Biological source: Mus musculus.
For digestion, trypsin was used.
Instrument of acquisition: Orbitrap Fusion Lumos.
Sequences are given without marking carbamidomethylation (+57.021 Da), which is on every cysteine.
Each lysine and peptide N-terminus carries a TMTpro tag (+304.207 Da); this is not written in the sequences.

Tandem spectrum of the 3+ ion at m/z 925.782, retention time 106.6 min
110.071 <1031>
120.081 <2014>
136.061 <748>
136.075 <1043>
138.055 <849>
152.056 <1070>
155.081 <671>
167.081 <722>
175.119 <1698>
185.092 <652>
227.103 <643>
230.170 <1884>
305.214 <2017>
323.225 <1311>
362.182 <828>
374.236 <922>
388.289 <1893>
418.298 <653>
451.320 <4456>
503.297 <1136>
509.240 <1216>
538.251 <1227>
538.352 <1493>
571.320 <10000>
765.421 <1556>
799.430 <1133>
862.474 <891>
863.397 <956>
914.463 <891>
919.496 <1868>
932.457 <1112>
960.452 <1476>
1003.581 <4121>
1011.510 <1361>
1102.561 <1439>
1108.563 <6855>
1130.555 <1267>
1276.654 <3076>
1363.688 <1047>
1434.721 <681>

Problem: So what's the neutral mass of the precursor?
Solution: Computed: 2774.324 Da. Method: (m/z − 1.00728) × 3.

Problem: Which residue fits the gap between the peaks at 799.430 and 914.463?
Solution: The step is 115.033; aspartate (D) has residue mass 115.027 and matches it.

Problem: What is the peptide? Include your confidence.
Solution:
1. S[+79.9663]QPPS[+79.9663]PGLIASPAPPDLDPEAVR 0.99

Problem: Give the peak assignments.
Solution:
- 571.320: y5
- 1108.563: y10
- 1276.654: y12
- 305.214: tag ion
- 175.119: y1
- 960.452: b6-H3PO4
- 1011.510: y9
- 1130.555: b8-H3PO4
- 538.251: int PPDLD
- 799.430: y7
- 1363.688: y13
- 863.397: b5-H3PO4
- 914.463: y8
- 167.081: int SP-H2O
- 1434.721: y14
- 155.081: int PG
- 185.092: int SP
- 227.103: int PE

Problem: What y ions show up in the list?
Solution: y1, y5, y7, y8, y9, y10, y12, y13 and y14.

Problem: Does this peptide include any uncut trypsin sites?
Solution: The peptide contains none.